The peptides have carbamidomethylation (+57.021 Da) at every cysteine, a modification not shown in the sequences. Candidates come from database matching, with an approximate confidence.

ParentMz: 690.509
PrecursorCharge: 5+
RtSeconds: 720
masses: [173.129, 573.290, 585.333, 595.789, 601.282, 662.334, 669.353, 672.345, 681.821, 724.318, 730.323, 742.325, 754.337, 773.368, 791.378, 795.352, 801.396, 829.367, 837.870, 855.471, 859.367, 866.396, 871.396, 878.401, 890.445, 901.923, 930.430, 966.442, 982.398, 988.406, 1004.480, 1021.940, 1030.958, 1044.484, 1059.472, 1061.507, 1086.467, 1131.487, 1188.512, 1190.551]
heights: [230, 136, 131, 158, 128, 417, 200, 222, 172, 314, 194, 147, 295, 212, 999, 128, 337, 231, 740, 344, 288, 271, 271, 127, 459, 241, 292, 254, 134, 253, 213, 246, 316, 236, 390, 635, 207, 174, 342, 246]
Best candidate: TVDKEVEEEEAEEEKPEEEEGNVEEEKEK 0.99
Modified residues: none; Molecular formula: C141H222N34O66; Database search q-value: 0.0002
Explained peaks:
173.129,a2
573.290,b5
595.789,y10^2
662.334,y5
672.345,b6
754.337,y19^3
773.368,y6-H2O
791.378,y6
801.396,b7
829.367,y14-NH3^2
837.870,y14^2
890.445,y7
901.923,y15^2
930.430,b8
966.442,y16^2
1004.480,y8
1021.940,y17-H2O^2
1030.958,y17^2
1044.484,y9-NH3
1059.472,b9
1061.507,y9
1086.467,y18-H2O^2
1188.512,b10
1190.551,y10

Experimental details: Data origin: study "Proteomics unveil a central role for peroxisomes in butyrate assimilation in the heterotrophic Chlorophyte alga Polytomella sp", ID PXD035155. Taxon: Polytomella sp. SAG 198.80. Experimental condition: strain: SAG 198.80; material: cells; medium: HBP medium with butyrate (1 gC/L); time: exponential growth phase. Peptides were produced with trypsin as the protease. Mass spectrometer used: Q Exactive HF.